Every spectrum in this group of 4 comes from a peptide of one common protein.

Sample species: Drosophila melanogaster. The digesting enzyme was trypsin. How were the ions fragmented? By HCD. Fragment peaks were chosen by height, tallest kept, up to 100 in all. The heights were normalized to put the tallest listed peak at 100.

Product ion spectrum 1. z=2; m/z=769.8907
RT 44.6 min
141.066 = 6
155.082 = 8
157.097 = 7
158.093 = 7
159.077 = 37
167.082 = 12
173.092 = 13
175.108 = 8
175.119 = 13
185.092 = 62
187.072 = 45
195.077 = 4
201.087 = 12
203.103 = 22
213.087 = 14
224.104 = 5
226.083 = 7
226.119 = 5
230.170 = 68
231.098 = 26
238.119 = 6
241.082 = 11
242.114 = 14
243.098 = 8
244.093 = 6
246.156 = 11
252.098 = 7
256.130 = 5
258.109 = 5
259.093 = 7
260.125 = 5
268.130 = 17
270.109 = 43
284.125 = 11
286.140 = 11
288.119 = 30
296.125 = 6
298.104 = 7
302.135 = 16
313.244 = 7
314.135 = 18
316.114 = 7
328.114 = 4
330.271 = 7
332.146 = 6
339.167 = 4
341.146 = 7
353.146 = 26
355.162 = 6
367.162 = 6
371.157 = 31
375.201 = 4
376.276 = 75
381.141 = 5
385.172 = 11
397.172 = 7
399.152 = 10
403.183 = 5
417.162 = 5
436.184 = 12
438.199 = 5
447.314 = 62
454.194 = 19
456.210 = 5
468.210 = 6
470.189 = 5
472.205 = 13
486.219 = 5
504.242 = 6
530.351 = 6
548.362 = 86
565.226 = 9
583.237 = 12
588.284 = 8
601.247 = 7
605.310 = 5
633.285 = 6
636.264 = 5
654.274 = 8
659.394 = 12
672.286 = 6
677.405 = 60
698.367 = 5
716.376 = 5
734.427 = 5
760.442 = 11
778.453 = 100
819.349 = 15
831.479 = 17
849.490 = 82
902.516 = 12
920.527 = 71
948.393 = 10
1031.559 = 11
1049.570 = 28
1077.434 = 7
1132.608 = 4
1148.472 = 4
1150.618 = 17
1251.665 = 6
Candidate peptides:
1) DATTTEAATETAK(+229.16) - 99%
Ion assignments:
internal AT-H2O	155.082
a2	159.077
internal AT	173.092
internal TT-CO	175.108
internal TT-H2O	185.092
b2	187.072
internal EA	201.087
internal TT	203.103
internal TE-H2O	213.087
cleaved tag	230.170
internal TE	231.098
a3	260.125
b3-H2O	270.109
internal TEA-H2O	284.125
b3	288.119
internal TEA	302.135
internal TTE-H2O	314.135
internal TTE	332.146
b4-H2O	371.157
y1	376.276
internal TTEA	403.183
y2	447.314
b5-H2O	472.205
y3-H2O	530.351
y3	548.362
b6-H2O	601.247
y4-H2O	659.394
b7-H2O	672.286
y4	677.405
y5-H2O	760.442
y5	778.453
y6-H2O	831.479
y6	849.490
y7-H2O	902.516
y7	920.527
y8-H2O	1031.559
y8	1049.570
y9-H2O	1132.608
y9	1150.618
y10	1251.665

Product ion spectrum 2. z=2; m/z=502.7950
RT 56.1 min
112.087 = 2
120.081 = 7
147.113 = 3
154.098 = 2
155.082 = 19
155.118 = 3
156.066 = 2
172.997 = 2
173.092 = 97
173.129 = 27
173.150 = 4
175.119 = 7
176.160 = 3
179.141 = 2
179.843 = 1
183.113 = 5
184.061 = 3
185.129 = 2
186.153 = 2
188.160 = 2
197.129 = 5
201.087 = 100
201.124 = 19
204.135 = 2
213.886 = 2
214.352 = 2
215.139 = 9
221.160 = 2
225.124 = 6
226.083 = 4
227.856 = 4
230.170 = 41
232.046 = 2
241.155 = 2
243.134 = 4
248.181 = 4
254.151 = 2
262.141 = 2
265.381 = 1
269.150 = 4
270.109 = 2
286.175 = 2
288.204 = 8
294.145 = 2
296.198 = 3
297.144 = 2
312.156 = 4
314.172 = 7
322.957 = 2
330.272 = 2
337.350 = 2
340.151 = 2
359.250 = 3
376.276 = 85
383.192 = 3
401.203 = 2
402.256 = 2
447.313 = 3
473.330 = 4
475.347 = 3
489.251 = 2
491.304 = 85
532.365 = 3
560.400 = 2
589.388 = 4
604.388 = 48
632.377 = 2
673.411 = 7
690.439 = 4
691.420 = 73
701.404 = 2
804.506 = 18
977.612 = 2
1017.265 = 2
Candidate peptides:
1) AELSLDK(+229.16) - 95%
Ion assignments:
a2	173.092
internal LS-CO	173.129
internal LS-H2O	183.113
b2	201.087
internal LS	201.124
internal EL-CO	215.139
internal EL-H2O	225.124
cleaved tag	230.170
internal EL	243.134
a3	286.175
b3	314.172
y1-NH3	359.250
y1	376.276
b4-H2O	383.192
b4	401.203
y2	491.304
y3	604.388
y4-H2O	673.411
y4	691.420
y5	804.506

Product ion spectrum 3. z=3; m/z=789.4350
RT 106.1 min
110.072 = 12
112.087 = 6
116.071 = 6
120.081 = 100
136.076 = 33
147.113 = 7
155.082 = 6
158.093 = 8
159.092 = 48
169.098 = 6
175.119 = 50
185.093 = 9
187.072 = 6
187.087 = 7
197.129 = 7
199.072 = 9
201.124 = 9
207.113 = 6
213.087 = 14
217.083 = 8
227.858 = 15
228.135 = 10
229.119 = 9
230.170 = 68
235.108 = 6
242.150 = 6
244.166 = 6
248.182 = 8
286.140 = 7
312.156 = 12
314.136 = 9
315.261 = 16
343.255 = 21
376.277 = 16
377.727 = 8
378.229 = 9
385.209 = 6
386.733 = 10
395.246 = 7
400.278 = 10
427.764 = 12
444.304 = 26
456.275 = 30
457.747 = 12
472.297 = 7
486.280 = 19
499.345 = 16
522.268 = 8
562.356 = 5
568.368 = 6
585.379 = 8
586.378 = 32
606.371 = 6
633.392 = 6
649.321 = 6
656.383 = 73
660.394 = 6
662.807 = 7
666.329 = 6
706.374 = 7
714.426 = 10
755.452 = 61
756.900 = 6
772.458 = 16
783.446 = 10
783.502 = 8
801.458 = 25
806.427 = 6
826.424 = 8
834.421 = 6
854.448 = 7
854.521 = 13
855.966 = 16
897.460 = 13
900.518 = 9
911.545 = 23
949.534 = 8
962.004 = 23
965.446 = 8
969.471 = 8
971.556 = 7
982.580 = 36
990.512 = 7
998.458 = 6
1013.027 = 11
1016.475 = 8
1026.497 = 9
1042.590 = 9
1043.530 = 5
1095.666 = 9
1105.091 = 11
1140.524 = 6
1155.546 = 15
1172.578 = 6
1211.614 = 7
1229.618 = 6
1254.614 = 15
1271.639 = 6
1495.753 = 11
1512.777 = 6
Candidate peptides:
1) (+229.16)-ITPDVVGAIVQ(+0.98)EATTYFRR - 99%
Ion assignments:
immonium R-NH3	112.087
immonium F	120.081
immonium Y	136.076
y1-NH3	158.093
y1	175.119
internal PD-CO	185.093
internal VQ(+0.98)-CO	201.124
internal PD	213.087
internal VGA	228.135
internal VQ(+0.98)	229.119
cleaved tag	230.170
internal GAI	242.150
internal PDV	312.156
internal TPD	314.136
a1	315.261
b1	343.255
b2	444.304
y7²⁺	457.747
y8²⁺	522.268
b4	656.383
b5	755.452
y13²⁺	756.900
y14²⁺	806.427
y6-NH3	826.424
b6	854.521
y15²⁺	855.966
y7-NH3	897.460
b7	911.545
y17²⁺	962.004
b8	982.580
y8-NH3	1026.497
y8	1043.530
b9	1095.666
y9-NH3	1155.546
y9	1172.578
y10-NH3	1254.614
y10	1271.639
y13-NH3	1495.753
y13	1512.777

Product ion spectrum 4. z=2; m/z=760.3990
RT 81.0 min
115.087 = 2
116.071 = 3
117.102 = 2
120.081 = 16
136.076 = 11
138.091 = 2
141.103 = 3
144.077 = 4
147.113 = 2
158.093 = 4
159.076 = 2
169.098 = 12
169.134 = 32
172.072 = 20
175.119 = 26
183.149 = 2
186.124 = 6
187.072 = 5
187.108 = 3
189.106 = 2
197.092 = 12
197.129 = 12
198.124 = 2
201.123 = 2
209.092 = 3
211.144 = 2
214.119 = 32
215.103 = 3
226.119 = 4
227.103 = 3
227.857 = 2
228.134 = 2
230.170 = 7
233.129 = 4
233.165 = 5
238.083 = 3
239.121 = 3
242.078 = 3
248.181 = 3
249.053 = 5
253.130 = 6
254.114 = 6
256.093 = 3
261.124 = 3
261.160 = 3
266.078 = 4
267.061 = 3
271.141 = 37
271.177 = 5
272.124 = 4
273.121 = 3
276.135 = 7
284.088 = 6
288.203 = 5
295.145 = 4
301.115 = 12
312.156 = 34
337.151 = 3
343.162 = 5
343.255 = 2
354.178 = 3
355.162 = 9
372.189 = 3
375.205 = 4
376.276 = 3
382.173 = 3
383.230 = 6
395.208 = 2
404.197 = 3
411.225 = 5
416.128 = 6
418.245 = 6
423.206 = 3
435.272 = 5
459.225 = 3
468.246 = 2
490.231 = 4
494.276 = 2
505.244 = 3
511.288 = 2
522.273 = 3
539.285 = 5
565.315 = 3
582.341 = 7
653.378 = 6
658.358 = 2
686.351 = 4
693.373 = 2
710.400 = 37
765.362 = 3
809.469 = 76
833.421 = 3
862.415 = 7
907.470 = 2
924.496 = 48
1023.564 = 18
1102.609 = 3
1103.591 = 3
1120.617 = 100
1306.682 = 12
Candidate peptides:
1) VNGEPVDVGAFFIR - 99%
Ion assignments:
immonium F	120.081
internal NG-CO	144.077
y1-NH3	158.093
internal GE-CO	159.076
internal PV-CO	169.134
internal NG	172.072
y1	175.119
a2	186.124
internal GE	187.072
internal VD-CO	187.108
b2-NH3	197.092
internal PV	197.129
internal EP-H2O	209.092
b2	214.119
internal VD	215.103
internal EP	227.103
internal VGA	228.134
internal FI-CO	233.165
b3-H2O	253.130
b3-NH3	254.114
internal FI	261.160
b3	271.141
y2-NH3	271.177
internal DVG	272.124
internal GAF	276.135
y2	288.203
internal FF	295.145
internal NGE	301.115
internal PVD	312.156
internal DVGA	343.162
internal VGAF	375.205
b4-H2O	382.173
internal PVDV	411.225
y3-NH3	418.245
internal GAFF	423.206
y3	435.272
internal PVDVG	468.246
internal PVDVGA	539.285
y4-NH3	565.315
y4	582.341
y5	653.378
y6-NH3	693.373
y6	710.400
y7	809.469
y8-NH3	907.470
y8	924.496
y9	1023.564
y10-H2O	1102.609
y10-NH3	1103.591
y10	1120.617
y12	1306.682

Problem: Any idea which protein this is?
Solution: Leucine-rich PPR motif-containing protein, mitochondrial (bsf, Q9VJ86).

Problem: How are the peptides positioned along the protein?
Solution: AELSLDK (57-63), VNGEPVDVGAFFIR (345-358), ITPDVVGAIVQEATTYFRR (569-587), DATTTEAATETAK (1031-1043).

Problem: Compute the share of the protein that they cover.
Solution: Covered residues: 53/1412 (4%).